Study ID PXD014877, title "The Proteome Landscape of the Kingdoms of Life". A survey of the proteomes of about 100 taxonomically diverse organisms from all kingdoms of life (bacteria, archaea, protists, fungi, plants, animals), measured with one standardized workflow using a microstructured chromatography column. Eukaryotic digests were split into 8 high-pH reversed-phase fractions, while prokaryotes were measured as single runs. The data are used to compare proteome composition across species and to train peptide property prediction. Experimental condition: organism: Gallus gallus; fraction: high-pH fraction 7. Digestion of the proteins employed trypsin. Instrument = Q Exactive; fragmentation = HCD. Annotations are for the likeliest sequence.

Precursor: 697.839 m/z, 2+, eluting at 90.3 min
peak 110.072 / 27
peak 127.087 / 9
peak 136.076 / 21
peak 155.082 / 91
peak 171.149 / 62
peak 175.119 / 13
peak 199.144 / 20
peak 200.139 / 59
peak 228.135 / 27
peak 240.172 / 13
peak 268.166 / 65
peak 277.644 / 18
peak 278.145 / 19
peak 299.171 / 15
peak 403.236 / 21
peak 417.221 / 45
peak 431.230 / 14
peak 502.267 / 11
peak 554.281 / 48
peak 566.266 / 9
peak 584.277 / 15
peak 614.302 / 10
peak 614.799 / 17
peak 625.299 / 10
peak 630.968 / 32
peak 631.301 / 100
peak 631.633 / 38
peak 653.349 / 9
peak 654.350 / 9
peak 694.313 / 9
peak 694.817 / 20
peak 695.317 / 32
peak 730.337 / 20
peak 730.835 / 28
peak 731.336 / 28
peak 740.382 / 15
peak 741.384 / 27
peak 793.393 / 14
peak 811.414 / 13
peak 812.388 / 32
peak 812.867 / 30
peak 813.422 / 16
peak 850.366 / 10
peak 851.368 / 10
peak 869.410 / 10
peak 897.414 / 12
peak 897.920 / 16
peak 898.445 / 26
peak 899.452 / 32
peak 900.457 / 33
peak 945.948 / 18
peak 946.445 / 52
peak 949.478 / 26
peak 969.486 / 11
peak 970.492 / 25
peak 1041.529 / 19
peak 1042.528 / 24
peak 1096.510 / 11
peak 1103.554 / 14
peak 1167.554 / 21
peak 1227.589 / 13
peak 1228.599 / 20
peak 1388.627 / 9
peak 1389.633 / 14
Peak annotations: 566.266 (y5), 793.393 (y7), 949.478 (y9), 1096.510 (y10), 1167.554 (y11), 584.277 (y11++), 228.135 (b2), 299.171 (b3), 1103.554 (y11-CH4SO), 811.414 (b8-H2O), 812.388 (b8-NH3), 200.139 (a2)
Peptide: NIAM(ox)GVNLNSMSK
Estimated probability: 0.90
Runners-up: none in contention
PTMs: oxidation on M4
Molecular formula: C56H99N17O20S2
Monoisotopic mass: 1393.6694 Da
Bond coverage: 5 of 12
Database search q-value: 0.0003
Species: Gallus gallus
Neutral mass: 1393.663 Da
Residues the ladder does not order: N1-I2, G5-V6, N7-L8, N9-K13